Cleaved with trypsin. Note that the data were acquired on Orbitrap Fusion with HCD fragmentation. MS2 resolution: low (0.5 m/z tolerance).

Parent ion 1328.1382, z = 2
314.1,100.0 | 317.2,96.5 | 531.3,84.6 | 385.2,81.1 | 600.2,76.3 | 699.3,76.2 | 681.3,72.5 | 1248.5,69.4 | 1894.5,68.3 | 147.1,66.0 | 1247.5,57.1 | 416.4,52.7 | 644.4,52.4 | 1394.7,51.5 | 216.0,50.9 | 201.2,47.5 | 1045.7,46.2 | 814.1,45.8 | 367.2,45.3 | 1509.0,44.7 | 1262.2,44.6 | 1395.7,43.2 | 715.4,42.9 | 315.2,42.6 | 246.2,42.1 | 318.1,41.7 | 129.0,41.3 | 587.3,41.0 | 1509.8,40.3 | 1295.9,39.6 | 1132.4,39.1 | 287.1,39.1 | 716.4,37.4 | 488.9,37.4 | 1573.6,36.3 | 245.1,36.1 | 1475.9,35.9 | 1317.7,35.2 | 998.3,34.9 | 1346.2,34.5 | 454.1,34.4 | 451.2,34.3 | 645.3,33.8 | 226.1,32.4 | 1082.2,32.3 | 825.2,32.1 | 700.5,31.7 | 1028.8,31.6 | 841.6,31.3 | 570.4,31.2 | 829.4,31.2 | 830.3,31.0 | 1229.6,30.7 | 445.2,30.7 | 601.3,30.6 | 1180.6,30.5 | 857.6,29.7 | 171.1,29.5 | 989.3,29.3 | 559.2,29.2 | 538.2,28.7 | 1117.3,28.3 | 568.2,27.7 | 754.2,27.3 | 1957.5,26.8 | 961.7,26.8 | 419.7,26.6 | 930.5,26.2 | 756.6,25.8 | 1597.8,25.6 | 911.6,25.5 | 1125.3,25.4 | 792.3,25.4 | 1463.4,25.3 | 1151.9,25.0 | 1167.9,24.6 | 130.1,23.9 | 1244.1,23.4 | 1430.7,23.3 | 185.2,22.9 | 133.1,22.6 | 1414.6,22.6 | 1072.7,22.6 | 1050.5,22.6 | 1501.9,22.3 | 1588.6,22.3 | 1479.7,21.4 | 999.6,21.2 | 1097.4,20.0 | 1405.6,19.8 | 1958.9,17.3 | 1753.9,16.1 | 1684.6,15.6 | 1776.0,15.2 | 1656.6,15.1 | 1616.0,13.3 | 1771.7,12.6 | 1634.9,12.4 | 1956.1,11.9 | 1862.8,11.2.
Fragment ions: b3 at 314.1, y3 at 317.2, y5 at 531.3, b4 at 385.2, b6 at 600.2, b7 at 699.3, b7-H2O at 681.3, y1 at 147.1, y12 at 1247.5, y4 at 416.4, y6 at 644.4, y13 at 1394.7, b2 at 201.2, y10 at 1045.7, b4-H2O at 367.2, y13 13C at 1395.7, y7 at 715.4, y2 at 246.2, y1-H2O at 129.0, y11 at 1132.4, b7 13C at 700.5, y8 at 829.4, b6 13C at 601.3, a8 at 857.6, y9 at 930.5
Top hit: SLIASQVWDM(ox)NFDSDTNAIDVAVK - 0.95
Modifications: oxidation on M10
Chemical formula: C115H179N29O41S
Precursor error: +3.2 ppm
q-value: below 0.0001
Residues whose order the peaks leave open: S1-L2, S5-Q6, W8-N11